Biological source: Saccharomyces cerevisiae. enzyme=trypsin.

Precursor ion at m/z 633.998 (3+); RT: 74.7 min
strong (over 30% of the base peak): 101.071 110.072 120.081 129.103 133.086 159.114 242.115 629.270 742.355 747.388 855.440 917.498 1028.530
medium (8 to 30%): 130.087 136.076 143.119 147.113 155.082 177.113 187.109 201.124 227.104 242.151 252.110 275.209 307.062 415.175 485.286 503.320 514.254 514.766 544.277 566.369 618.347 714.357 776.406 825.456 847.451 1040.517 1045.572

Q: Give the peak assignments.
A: {"immonium Q": 101.071, "immonium H": 110.072, "y1-18": 129.103, "y1-17": 130.087, "immonium Y": 136.076, "y1": 147.113, "internal LQ": 242.151, "b2": 252.110, "y2": 275.209, "b3": 415.175, "y4": 503.320, "y9-17(2+)": 514.766, "y5": 618.347, "b5": 629.270, "a6": 714.357, "b6": 742.355, "y6": 747.388, "b7": 855.440, "y8": 917.498, "y9-17": 1028.530, "b9": 1040.517}

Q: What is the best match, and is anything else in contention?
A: HNYVDILQGIEDDLKK [very strong, 99%]

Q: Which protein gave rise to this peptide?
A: Signal recognition particle receptor subunit alpha homolog (SRP101, P32916), residues 135 to 150.

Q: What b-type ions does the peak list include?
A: b2, b3, b5, b6, b7 and b9.